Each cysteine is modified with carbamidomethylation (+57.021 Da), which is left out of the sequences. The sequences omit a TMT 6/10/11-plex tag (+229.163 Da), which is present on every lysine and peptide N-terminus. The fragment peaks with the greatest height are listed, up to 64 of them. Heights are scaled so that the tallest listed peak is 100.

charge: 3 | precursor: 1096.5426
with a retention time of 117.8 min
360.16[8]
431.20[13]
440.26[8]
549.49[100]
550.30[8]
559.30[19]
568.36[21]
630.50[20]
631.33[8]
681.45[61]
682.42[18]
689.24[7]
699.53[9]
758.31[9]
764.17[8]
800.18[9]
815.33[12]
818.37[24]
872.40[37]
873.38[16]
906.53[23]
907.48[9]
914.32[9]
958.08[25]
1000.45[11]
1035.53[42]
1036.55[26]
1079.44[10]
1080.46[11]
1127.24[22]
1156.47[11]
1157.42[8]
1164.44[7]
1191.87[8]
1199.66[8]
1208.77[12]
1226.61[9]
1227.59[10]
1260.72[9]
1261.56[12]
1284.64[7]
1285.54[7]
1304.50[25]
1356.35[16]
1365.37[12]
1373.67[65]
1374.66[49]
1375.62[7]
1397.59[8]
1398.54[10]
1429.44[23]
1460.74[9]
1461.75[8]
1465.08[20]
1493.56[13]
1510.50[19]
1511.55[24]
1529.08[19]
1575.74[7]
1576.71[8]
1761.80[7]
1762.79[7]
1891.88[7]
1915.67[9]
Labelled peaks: y4 = 360.16, y5 = 431.20, y7 = 559.30, y10 = 758.31, y11 = 815.33, y12 = 872.40, y14 = 1000.45, y15++ = 549.49, y16 = 1226.61, y19 = 1397.59, y19++ = 699.53, y20++ = 764.17, y23++ = 914.32, y24++ = 958.08, y28++ = 1127.24, y29++ = 1191.87, y32++ = 1304.50, b2 = 440.26, b3 = 568.36, b4 = 681.45, b7 = 906.53, b8 = 1035.53, b11 = 1260.72, b12 = 1373.67, b13 = 1460.74, b14 = 1575.74, b16 = 1761.80, b24++ = 1208.77, b29++ = 1365.37, b31++ = 1429.44, b32++ = 1465.08, b33++ = 1493.56, b34++ = 1529.08, y15-H2O = 1079.44, y15-NH3 = 1080.46, b24-H2O++ = 1199.66, b29-H2O++ = 1356.35, b4 13C = 682.42, y12 13C = 873.38, b7 13C = 907.48, b8 13C = 1036.55, b12 13C = 1374.66, b13 13C = 1461.75, b14 13C = 1576.71, b16 13C = 1762.79
Top hit: PLQLPGAEGPAISDGEEGGGEPGAGGGAAGAAGAGR
ID confidence: 0.98
Close rivals: nothing close
Modified residues: only the fixed ones | Elemental formula: C134[13C]4H220N41[15N]O51 | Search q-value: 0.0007 | From protein: La-related protein 1 (LARP1, Q6PKG0) | Location: 78-113 | Order not fixed by the main ion series: P1-L2, P5-A7, G9-A11, G15-E16, G23-A24, G27-A29, G30-A31, G35-R36

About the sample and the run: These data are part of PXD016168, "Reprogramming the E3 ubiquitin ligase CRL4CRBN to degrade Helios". The material is from Homo sapiens. The sample: run type: fraction series; strain: Jurkat; material: cells; health: T-cell acute lymphoblastic leukemia cell line; time: 4 hours; tmt channels: vehicle (DMSO) x3, ALV1 1 µM, ALV2 1 µM; fraction: 5. The sample was digested using trypsin. Fragmentation: CID; instrument: Orbitrap Fusion Lumos. The fragment scans are low resolution (about ±0.5 m/z).